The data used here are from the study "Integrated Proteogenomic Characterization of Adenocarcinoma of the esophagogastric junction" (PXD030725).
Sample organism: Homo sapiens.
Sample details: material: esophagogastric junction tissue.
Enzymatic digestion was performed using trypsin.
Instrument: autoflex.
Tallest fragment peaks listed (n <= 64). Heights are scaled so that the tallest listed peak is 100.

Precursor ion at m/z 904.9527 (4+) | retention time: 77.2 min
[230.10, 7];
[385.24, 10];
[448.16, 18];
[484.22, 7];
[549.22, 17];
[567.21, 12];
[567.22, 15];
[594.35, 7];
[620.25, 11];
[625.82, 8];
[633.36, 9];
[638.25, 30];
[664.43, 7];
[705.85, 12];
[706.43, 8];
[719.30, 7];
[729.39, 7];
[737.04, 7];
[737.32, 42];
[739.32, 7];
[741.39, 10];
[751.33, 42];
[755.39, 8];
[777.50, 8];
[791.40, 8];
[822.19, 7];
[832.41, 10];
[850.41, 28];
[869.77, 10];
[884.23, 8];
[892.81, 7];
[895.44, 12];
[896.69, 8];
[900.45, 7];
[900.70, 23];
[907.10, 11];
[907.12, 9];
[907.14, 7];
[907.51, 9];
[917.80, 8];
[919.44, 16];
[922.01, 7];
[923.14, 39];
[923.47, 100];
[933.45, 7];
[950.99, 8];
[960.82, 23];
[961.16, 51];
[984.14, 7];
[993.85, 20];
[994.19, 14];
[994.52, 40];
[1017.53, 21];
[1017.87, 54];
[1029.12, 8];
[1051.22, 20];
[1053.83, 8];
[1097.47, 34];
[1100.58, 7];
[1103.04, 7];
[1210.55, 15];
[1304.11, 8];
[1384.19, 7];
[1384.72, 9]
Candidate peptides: {"GC(cam)TFTAVIPTNVFGPHDNFNIEDGHVLPGLIHK": "90%"}
PTMs: carbamidomethylation on C2
Share of listed intensity explained: 55%
Bonds covered: 7 of 32
Taxon: Homo sapiens
Termini: one end was not made by the enzyme
Order not fixed by the main ion series: G1-F4, P9-F13, G14-V26, L27-K33
Fragment matches:
448.16  b_4-H2O
549.22  b_5-H2O
567.22  b_5
620.25  b_6-H2O
638.25  b_6
737.04  y_20^3+
737.32  b_7
777.50  y_7
832.41  b_8-H2O
850.41  b_8
900.45  precursor-H2O^4+
900.70  precursor-NH3^4+
923.14  y_25^3+
923.47  y_25^3+ isotope
950.99  y_17-NH3^2+
960.82  y_26^3+
961.16  y_26^3+ isotope
993.85  y_27^3+
1017.53  y_28^3+
1017.87  y_28^3+ isotope
1051.22  y_29^3+
1384.19  y_25^2+